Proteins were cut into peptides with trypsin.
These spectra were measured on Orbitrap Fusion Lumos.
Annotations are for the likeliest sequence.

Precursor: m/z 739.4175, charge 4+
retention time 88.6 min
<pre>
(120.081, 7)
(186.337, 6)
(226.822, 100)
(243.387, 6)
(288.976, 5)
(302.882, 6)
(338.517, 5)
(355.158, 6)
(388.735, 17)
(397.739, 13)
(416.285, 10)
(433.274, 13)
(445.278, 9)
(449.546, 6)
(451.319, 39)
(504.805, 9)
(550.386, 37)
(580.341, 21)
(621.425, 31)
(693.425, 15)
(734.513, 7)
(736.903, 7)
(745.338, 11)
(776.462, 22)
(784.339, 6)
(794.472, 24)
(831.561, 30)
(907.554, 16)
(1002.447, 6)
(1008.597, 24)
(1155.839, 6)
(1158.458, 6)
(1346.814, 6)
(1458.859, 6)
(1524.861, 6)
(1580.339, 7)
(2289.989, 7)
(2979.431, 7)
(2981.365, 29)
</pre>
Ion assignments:
* 451.319 = y1 +K(tmtpro)
* 550.386 = y2 +V
* 621.425 = y3 +A
* 734.513 = y4 +L
* 831.561 = y5 +P
* 416.285 = y5^2
* 433.274 = b1 +(tmtpro)-Q
* 580.341 = b2 +F
* 693.425 = b3 +L
* 794.472 = b4 +T
* 907.554 = b5 +L
* 1008.597 = b6 +T
* 776.462 = b4-H2O
* 355.158 = internal PAGE
* 120.081 = imm F
ID: (tmtpro)-QFLTLTPAGEQSVDFANPLAVK(tmtpro)
Confidence in the match: 99%
Modifications: a TMTpro tag on the N-terminus and a TMTpro tag on K22
Calculated monoisotopic mass: 2953.6410 Da
Precursor error: -0.0 ppm